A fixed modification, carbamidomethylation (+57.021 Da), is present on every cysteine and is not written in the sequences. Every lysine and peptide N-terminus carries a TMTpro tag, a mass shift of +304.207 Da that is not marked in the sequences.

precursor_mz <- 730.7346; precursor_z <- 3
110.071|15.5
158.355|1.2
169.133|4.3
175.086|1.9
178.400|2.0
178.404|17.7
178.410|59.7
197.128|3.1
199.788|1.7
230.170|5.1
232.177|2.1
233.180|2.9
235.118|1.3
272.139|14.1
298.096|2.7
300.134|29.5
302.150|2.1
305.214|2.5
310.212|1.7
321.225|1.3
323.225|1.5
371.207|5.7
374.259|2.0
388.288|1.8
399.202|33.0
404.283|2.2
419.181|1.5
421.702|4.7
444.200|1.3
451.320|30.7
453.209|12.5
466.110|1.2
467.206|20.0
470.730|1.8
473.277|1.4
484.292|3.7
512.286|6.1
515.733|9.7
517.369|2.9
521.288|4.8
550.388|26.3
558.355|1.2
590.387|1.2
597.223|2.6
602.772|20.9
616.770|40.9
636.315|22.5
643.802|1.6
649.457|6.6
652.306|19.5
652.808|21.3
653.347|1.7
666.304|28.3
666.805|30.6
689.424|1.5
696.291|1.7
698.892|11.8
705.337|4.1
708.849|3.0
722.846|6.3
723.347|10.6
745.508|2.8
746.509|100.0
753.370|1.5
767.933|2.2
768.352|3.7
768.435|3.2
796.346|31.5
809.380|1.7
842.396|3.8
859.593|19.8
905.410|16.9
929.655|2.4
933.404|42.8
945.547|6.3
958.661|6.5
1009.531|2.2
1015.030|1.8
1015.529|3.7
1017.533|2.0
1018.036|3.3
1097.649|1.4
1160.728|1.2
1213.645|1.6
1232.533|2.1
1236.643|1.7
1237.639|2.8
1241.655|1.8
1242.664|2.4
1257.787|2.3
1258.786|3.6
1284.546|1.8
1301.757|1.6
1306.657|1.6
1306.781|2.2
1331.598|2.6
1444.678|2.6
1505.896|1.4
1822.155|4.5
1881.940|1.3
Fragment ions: [(451.32, "y1+ +K"), (550.39, "y2+ +V"), (649.46, "y3+ +V"), (746.51, "y4+ +P"), (859.59, "y5+ +L"), (958.66, "y6+ +V"), (1160.73, "y7+ +W[Oxidation]"), (1257.79, "y8+ +P"), (521.29, "b2+ +TD"), (636.32, "b3+ +D"), (796.35, "b4+ +C"), (933.40, "b5+ +H"), (467.21, "b5++"), (515.73, "b6++ +P"), (1232.53, "b7+ +W[Oxidation]"), (616.77, "b7++"), (1331.60, "b8+ +V"), (666.30, "b8++"), (1444.68, "b9+ +L"), (722.85, "b9++"), (768.35, "a4+"), (905.41, "a5+"), (169.13, "int(PV-CO)"), (197.13, "int(PV)"), (235.12, "int(HP)"), (272.14, "int(PW[Oxidation]-CO)"), (298.10, "int(CH)"), (300.13, "int(PW[Oxidation])"), (302.15, "int(W[Oxidation]V)"), (310.21, "int(VLP)"), (399.20, "int(PW[Oxidation]V)"), (512.29, "int(PW[Oxidation]VL)"), (597.22, "int(CHPW[Oxidation])"), (110.07, "immonium H"), (305.21, "intact tag"), (666.81, "b8++ 13C"), (723.35, "b9++ 13C")]
Plausible peptides:
* TDDCHPW[Oxidation]VLPVVK 0.90
Mods: oxidation on W7 | Monoisotopic mass: 2189.1800 Da | Error: +0.9 ppm | Intensity explained: 67% | Bonds covered: 11 of 12 | Species: Homo sapiens

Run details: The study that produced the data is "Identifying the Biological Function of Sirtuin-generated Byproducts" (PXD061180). The specimen is from Homo sapiens. Experimental condition: strain: HCT116; material: cell lysate; extract: soluble fraction after 48-58 °C heat gradient; multiplexed treatments: water control, O-acetyl-ADP-ribose, ADP-ribose, nicotinamide, NAD, AMP (1 mM each). Proteins were proteolysed with trypsin. Acquired on Orbitrap Fusion Lumos with HCD.